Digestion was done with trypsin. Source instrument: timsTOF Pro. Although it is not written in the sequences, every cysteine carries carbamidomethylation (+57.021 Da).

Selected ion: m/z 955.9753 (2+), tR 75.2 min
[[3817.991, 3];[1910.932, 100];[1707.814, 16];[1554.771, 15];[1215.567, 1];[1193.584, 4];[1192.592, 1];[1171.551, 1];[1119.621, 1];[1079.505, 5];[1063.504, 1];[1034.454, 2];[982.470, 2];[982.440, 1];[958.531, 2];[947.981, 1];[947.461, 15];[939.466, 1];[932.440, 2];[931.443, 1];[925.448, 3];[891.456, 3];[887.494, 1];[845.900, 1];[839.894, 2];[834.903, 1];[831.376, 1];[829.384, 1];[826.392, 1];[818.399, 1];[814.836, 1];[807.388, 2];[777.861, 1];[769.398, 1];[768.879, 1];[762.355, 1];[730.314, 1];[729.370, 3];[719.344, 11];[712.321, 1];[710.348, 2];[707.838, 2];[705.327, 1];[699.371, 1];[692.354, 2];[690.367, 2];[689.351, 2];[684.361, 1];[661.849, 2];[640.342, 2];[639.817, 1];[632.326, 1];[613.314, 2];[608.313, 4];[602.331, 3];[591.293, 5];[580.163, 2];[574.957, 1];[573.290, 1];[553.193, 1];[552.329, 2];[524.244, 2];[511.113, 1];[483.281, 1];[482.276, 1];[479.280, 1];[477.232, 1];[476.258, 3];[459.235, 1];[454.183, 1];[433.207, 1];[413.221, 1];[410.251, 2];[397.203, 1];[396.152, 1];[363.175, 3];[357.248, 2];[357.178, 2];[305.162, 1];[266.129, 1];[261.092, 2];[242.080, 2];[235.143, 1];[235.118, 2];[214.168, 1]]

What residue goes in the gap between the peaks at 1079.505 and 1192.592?
Measured gap 113.087 versus residue mass 113.084: a match to leucine or isoleucine (L/I).

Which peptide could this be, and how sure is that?
(ac)-SLNPHQIFNESGIQER
Probability: 0.99

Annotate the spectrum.
357.18  b3
363.18  PHQ internal
476.26  PHQI internal
591.29  b5
602.33  y5
689.35  y6
719.34  b6
729.37  y12++
768.88  y13-H2O++
818.40  y7
826.39  y14-NH3++
834.90  y14++
891.46  y15++
932.44  y8
947.46  precursor-NH3++
1079.51  y9
1192.59  y10
1554.77  y13
1910.93  precursor